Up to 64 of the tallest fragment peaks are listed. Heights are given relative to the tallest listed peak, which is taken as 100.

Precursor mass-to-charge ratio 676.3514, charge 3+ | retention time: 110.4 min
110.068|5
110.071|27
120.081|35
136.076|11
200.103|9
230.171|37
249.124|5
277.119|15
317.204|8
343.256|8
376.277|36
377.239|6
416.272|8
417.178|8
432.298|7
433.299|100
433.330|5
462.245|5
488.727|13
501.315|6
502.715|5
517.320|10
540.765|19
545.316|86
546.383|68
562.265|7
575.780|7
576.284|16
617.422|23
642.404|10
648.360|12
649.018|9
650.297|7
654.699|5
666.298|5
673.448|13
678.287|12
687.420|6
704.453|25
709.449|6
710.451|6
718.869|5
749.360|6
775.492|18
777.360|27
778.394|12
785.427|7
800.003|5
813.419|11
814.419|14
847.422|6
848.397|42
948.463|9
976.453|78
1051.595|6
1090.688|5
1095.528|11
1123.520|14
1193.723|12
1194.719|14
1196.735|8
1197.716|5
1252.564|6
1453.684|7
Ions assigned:
376.277 → y1 +K[TMT6plex]
433.299 → y2 +G
546.383 → y3 +L
617.422 → y4 +A
704.453 → y5 +S
775.492 → y6 +A
1051.595 → y8 +FE
678.287 → b6
777.360 → b7 +V
848.397 → b8 +A
976.453 → b9 +Q
488.727 → b9^2+
1123.520 → b10 +F
562.265 → b10^2+
1252.564 → b11 +E
416.272 → y2-NH3
687.420 → y5-NH3
650.297 → a6
749.360 → a7
948.463 → a9
1095.528 → a10
200.103 → internal-AQ
249.124 → internal-FE-CO
277.119 → internal-FE
120.081 → imm(F)
136.076 → imm(Y)
230.171 → intact tag
Putative peptide: DGGREYVAQFEASALGK[TMT6plex] (99%)
Mods: a TMT 6/10/11-plex tag on K17
Formula: C86[13C]4H140N23[15N]O29
Calculated mass: 2026.0323 Da
Bonds covered: 11 of 16
Source protein: Apolipoprotein A-I (APOA1, A0ABI7YH13)
Species: Felis catus
Measured neutral mass: 2026.032 Da

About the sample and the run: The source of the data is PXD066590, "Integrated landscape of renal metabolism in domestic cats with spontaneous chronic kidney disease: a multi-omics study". Sample origin: Felis catus. Recorded for this sample: material: kidney medulla. The sample was digested using trypsin. Instrument used: Orbitrap Fusion Lumos.